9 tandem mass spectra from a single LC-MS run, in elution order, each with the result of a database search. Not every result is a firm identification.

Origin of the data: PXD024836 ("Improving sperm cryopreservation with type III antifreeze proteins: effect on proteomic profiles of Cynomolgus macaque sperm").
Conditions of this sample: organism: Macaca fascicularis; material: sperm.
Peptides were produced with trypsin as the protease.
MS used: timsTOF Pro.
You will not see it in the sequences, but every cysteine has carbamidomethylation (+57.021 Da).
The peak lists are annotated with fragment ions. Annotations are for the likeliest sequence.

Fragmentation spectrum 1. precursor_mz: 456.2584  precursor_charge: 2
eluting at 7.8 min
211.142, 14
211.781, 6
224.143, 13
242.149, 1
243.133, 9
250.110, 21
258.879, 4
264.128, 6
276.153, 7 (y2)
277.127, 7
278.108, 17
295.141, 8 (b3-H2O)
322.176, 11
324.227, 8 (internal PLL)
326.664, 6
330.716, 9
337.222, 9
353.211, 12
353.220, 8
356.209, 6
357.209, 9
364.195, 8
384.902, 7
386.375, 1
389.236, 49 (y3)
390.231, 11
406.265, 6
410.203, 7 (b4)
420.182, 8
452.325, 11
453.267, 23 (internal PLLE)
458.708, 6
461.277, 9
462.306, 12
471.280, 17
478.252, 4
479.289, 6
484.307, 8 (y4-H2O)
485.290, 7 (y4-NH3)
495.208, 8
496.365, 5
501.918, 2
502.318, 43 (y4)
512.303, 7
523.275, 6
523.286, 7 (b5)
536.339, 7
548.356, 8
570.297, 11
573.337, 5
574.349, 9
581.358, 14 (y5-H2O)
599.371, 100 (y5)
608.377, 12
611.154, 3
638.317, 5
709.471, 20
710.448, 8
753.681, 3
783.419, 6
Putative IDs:
1. SPQPLLEK, probability 85%

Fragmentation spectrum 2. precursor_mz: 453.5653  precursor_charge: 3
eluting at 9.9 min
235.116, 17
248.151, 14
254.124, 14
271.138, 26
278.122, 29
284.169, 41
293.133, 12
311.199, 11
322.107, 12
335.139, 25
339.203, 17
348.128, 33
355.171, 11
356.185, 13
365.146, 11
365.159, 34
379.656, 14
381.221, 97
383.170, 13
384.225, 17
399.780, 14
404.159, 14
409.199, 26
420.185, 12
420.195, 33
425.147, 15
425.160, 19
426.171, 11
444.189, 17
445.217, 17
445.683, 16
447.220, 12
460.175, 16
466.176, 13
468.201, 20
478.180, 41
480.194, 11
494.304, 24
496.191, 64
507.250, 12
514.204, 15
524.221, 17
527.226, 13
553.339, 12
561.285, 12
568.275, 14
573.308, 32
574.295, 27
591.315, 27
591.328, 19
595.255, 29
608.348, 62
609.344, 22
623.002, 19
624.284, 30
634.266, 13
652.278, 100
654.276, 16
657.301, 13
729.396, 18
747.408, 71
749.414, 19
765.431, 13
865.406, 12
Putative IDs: no reliable match

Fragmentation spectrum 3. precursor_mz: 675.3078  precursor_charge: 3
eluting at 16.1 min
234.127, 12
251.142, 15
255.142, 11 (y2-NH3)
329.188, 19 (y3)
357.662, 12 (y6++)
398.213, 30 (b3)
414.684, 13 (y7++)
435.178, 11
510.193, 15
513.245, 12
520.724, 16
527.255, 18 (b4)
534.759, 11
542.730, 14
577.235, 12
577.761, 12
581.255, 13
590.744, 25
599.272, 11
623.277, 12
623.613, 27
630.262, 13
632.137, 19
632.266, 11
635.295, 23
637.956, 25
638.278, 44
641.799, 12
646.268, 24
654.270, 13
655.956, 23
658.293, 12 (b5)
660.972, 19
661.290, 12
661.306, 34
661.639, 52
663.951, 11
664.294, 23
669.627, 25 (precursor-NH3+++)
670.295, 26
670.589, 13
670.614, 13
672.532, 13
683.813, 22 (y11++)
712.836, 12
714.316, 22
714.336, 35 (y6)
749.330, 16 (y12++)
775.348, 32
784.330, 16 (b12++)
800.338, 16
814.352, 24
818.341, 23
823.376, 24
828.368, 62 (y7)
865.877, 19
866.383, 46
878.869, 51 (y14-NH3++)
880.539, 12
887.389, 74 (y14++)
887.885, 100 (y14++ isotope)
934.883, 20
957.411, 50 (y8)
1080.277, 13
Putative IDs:
1. LHFEMTHK[Carbamyl]ENPCQGPR, probability 85%

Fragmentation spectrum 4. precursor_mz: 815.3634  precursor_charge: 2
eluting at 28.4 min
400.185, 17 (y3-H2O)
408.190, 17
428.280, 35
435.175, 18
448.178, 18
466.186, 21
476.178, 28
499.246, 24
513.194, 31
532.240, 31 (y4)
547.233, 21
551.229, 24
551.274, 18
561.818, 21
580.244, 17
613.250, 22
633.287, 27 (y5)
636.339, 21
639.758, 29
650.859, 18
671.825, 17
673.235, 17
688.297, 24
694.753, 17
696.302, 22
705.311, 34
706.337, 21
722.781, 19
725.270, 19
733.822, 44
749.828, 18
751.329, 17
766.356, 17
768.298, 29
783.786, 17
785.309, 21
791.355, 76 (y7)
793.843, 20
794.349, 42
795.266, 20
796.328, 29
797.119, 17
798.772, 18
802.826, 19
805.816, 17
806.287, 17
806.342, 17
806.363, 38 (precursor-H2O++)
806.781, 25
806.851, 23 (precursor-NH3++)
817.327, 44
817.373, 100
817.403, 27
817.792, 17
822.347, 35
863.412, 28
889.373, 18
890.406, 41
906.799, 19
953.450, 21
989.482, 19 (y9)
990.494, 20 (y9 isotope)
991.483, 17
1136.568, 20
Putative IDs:
1. QDSYFVVSATNENR, probability 80%

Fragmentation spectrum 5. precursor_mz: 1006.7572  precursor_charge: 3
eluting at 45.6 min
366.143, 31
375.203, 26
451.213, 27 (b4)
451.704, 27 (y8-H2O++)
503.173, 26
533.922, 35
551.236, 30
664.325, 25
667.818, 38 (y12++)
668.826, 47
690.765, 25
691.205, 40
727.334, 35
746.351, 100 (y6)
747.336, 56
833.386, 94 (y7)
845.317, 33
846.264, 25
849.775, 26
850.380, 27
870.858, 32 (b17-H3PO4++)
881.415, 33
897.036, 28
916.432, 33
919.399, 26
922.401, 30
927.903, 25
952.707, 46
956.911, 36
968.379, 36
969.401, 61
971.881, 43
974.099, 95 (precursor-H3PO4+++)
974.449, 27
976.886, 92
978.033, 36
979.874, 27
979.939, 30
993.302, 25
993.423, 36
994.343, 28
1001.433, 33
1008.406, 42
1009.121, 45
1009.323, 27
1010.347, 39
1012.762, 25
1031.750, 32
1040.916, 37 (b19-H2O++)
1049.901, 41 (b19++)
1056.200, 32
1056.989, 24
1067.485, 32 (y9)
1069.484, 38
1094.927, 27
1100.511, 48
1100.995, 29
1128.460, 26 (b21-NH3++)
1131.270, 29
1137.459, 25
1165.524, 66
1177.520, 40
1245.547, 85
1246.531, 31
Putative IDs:
1. SSYLCES[Phospho]GPQAHATDPGIFSSPVCTNR, probability 25%
2. SSYLCESGPQAHAT[Phospho]DPGIFSSPVCTNR, probability 15%
3. S[Phospho]SYLCESGPQAHATDPGIFSSPVCTNR, probability 10%
The peaks do not settle the modification site.

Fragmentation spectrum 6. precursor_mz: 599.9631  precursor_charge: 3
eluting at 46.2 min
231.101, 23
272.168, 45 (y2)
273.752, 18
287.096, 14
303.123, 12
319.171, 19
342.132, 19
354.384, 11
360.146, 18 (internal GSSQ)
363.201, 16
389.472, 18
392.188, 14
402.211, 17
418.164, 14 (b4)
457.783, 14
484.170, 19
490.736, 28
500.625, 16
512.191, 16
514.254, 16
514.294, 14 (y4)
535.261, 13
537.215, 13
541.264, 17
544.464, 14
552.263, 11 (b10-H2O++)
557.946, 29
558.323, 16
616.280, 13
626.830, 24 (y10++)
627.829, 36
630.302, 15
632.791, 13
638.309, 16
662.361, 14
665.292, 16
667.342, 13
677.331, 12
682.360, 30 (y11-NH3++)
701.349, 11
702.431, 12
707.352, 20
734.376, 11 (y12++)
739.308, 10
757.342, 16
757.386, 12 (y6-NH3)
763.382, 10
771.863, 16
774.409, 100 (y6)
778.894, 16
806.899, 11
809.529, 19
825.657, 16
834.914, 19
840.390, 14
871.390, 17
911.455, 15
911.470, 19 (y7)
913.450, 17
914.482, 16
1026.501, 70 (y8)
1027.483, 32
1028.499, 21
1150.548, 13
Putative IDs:
1. WGSSQLIDHPYLEPR, probability 99%

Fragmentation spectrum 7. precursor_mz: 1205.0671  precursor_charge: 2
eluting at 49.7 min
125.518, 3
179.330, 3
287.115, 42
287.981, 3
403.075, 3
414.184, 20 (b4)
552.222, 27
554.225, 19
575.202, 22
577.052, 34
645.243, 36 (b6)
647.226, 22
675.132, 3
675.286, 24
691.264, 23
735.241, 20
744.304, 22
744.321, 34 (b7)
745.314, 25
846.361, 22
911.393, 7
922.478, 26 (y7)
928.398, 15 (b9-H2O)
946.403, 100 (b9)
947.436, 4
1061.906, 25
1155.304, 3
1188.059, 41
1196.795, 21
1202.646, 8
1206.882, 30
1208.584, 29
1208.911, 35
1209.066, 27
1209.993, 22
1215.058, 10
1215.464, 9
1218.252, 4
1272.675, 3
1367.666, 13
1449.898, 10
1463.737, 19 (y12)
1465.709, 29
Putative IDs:
1. PGMQCAVTTPPPSYYPYPNLR, probability 55%

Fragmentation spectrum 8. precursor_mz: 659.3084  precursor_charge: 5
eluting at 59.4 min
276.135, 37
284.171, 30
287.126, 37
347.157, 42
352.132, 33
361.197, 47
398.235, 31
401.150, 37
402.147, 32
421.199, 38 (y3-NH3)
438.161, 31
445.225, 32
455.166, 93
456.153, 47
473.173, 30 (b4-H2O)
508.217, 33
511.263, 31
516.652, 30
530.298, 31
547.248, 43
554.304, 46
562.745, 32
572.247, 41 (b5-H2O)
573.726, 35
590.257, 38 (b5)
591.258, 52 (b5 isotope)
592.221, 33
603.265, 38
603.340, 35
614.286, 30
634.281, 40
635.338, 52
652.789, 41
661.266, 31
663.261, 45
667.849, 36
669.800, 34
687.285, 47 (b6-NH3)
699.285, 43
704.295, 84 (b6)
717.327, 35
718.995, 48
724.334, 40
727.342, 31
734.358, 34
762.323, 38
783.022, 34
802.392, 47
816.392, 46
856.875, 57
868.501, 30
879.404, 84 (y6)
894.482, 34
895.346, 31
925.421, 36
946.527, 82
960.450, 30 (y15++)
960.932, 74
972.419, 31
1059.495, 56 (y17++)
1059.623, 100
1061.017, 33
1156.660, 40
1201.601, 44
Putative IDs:
1. QCTTVNLEDLVVAHHEMGHIQYFMQYK picked at isotope +1, probability 55%

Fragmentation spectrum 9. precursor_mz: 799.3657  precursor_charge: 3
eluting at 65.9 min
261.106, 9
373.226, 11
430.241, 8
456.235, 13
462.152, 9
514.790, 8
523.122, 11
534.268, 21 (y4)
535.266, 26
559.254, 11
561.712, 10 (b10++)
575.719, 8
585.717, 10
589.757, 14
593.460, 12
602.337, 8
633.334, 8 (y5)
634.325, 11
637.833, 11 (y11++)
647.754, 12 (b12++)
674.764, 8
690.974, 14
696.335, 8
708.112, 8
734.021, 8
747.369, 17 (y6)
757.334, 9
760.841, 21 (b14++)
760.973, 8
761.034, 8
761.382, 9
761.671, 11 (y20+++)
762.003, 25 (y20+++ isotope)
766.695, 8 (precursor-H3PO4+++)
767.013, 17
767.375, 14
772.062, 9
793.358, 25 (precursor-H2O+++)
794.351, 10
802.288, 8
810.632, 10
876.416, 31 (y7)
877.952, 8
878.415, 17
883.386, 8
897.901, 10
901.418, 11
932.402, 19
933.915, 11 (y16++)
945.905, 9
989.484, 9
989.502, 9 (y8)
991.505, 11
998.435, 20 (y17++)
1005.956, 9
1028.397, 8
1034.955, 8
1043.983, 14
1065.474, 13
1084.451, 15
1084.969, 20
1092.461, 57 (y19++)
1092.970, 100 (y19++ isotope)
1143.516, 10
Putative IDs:
1. LVGMENSSS[Phospho]HATLIENVLMDR, probability 35%
2. LVGMENSS[Phospho]SHATLIENVLMDR, probability 30%
3. LVGMENS[Phospho]SSHATLIENVLMDR, probability 20%
4. LVGMENSSSHAT[Phospho]LIENVLMDR, probability 10%
The peaks do not settle the modification site.